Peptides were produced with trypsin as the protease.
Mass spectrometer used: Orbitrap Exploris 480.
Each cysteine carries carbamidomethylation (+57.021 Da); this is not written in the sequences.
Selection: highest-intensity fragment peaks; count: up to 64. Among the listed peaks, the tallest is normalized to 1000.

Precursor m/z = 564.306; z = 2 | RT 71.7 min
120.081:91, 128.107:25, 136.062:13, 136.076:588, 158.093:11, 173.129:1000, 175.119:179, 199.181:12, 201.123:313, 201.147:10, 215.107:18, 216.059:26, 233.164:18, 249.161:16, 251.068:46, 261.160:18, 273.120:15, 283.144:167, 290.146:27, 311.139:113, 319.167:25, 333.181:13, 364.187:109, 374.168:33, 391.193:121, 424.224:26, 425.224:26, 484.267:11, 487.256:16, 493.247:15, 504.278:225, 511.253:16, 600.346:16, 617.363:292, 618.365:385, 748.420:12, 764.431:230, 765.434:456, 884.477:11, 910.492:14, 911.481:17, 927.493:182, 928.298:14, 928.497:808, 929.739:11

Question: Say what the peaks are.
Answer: 175.119: y1 +R; 290.146: y2 +D; 391.193: y3 +T; 504.278: y4 +L; 617.363: y5 +L; 764.431: y6 +F; 927.493: y7 +Y; 201.123: b2 +SI; 364.187: b3 +Y; 511.253: b4 +F; 158.093: y1-NH3; 273.120: y2-NH3; 374.168: y3-NH3; 487.256: y4-NH3; 493.247: b4-H2O; 173.129: a2; 233.164: internal FL-CO; 261.160: internal FL; 283.144: internal YF-CO; 311.139: internal YF; 424.224: internal IYF; 120.081: immonium F; 136.076: immonium Y

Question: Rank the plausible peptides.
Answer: SIYFLLTDR
Assignment confidence: secure, 99%

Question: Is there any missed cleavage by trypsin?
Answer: Count: 0.

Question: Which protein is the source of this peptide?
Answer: Alpha-amylase A type-1/2 (amy1, P0C1B3, Aspergillus oryzae), residues 31 to 39 (not unique: other genes encoding it, 1).